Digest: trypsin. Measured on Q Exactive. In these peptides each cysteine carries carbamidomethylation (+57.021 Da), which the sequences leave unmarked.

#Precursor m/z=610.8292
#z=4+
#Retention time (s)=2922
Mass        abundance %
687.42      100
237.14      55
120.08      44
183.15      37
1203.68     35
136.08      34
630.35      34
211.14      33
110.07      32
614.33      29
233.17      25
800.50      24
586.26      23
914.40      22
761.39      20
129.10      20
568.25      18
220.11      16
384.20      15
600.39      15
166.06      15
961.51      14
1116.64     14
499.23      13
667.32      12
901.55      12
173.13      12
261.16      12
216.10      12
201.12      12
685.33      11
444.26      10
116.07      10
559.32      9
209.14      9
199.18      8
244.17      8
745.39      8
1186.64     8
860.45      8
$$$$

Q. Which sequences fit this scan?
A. VHFDSVNDPLISTNTISTVRPK
P(correct): 99%
Also possible: none in contention

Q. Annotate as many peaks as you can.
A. [(110.07, "immonium H"), (120.08, "immonium F"), (129.10, "y1-H2O"), (173.13, "int IS-CO"), (183.15, "int PL-CO"), (201.12, "int IS"), (209.14, "a2"), (211.14, "int PL"), (216.10, "int TN"), (237.14, "b2"), (244.17, "y2"), (384.20, "b3"), (444.26, "int STVR"), (499.23, "b4"), (568.25, "b5-H2O"), (586.26, "b5"), (600.39, "y5"), (667.32, "b6-H2O"), (685.33, "b6"), (687.42, "y6"), (800.50, "y7"), (901.55, "y8"), (914.40, "b8"), (1116.64, "y10"), (1186.64, "y11-NH3"), (1203.68, "y11")]

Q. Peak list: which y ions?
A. y2, y5, y6, y7, y8, y10 and y11.